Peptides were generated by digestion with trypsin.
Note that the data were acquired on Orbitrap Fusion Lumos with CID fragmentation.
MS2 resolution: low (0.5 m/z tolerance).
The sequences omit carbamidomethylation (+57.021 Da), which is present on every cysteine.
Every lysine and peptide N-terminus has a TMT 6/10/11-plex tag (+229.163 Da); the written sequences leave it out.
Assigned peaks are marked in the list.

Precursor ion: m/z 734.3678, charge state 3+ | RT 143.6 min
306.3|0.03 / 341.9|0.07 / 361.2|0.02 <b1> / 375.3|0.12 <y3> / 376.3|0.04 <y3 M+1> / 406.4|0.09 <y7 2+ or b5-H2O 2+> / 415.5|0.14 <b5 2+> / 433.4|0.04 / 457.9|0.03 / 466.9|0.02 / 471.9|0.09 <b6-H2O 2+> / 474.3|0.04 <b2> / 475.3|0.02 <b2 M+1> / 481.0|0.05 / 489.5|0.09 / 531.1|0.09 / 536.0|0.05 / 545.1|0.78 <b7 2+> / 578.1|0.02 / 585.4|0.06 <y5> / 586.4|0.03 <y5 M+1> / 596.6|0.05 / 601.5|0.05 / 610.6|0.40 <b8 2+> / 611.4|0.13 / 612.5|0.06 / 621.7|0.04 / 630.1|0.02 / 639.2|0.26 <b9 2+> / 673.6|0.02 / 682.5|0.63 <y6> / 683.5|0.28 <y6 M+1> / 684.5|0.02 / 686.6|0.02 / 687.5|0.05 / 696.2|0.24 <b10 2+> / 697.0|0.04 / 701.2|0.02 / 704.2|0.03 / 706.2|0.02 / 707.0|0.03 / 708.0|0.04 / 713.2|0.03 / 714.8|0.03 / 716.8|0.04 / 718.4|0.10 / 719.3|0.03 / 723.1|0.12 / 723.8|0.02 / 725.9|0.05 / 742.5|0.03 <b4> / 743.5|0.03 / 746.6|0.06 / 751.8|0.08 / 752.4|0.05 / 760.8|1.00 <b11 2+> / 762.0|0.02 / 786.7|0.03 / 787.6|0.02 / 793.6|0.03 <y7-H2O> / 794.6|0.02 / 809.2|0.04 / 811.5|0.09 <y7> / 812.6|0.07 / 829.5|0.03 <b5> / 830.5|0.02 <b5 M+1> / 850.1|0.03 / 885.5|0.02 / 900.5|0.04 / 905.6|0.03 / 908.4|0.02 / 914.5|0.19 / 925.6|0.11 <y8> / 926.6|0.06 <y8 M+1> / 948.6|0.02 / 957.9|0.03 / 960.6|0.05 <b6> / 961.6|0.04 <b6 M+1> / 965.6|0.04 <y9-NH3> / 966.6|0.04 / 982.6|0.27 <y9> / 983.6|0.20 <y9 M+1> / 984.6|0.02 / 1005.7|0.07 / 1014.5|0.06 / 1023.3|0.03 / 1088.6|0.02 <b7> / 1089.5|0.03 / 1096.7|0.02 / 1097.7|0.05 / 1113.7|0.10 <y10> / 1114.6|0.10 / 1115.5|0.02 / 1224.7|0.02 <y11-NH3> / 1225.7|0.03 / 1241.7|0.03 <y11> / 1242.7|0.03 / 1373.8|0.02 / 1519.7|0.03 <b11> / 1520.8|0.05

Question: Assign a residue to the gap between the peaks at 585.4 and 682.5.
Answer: Observed difference: 97.1. Matching residue: proline (P). Residue mass: 97.1.

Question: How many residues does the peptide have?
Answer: It contains 17 residues.

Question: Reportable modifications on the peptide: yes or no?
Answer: No, nothing to report.

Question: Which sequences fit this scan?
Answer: MIHMSMQMGNEPPISLR (0.99)

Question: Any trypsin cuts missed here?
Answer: Missed cleavages: none.

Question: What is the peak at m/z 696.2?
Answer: mz=696.2; ion=b10 2+; description=the first 10 residues (MIHMSMQMGN), charge 2+

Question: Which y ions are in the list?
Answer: y3, y5, y6, y7, y8, y9, y10 and y11.